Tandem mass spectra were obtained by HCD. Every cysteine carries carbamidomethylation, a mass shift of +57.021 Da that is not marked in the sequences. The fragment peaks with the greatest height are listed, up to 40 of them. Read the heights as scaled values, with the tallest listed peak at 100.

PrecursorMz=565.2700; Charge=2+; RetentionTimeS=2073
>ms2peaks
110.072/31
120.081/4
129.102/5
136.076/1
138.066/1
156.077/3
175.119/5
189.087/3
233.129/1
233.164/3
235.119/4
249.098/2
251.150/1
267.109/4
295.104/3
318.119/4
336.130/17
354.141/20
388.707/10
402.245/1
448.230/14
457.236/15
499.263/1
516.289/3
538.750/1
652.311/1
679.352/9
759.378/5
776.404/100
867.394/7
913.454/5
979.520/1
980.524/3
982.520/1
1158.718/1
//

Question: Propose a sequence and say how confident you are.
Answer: SEHPYNNLR
How sure: 0.90

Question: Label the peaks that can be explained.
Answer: y1 = 175.12 | y3 = 402.25 | y4 = 516.29 | y5 = 679.35 | y6 = 776.40 | y6++ = 388.71 | y7++ = 457.24 | b3 = 354.14 | y4-NH3 = 499.26 | y6-NH3 = 759.38 | b3-H2O = 336.13 | a2 = 189.09 | internal-HP = 235.12 | internal-EH-H2O = 249.10 | internal-EH = 267.11 | H immonium = 110.07 | Y immonium = 136.08

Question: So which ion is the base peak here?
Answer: That's y6 at m/z 776.404, in other words the last 6 residues (PYNNLR), charge 1+.

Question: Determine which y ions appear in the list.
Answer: y1, y3, y4, y5, y6 and y7.